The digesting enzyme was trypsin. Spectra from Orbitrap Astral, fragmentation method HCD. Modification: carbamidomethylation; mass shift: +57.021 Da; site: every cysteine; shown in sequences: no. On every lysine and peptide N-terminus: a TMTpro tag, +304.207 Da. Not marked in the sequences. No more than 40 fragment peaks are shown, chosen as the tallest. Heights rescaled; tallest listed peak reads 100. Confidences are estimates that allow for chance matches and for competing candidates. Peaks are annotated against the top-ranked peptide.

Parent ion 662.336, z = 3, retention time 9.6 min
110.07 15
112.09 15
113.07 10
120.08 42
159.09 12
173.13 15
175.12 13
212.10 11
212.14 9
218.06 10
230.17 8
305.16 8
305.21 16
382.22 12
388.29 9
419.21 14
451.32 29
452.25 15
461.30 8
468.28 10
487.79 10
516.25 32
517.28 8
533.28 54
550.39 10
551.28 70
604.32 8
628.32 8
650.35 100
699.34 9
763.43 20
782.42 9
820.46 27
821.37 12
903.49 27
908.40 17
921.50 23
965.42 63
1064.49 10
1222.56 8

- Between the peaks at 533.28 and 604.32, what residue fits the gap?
  The spacing of 71.04 matches alanine (A), whose residue mass is 71.04.

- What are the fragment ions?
  175.12 -> y1, 533.28 -> y4, 604.32 -> y5, 821.37 -> y7, 908.40 -> y8, 965.42 -> y9, 1064.49 -> y10, 1222.56 -> y12, 551.28 -> b2, 650.35 -> b3, 763.43 -> b4, 820.46 -> b5, 921.50 -> b6, 305.16 -> y2-NH3, 419.21 -> y3-NH3, 516.25 -> y4-NH3, 903.49 -> b6-H2O, 212.10 -> internal PN, 218.06 -> internal CG, 112.09 -> R-NH3 immonium, 120.08 -> F immonium, 305.21 -> whole tag

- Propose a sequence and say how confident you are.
  - MDVLGTVGSCGAPNFR [almost certain, 99%]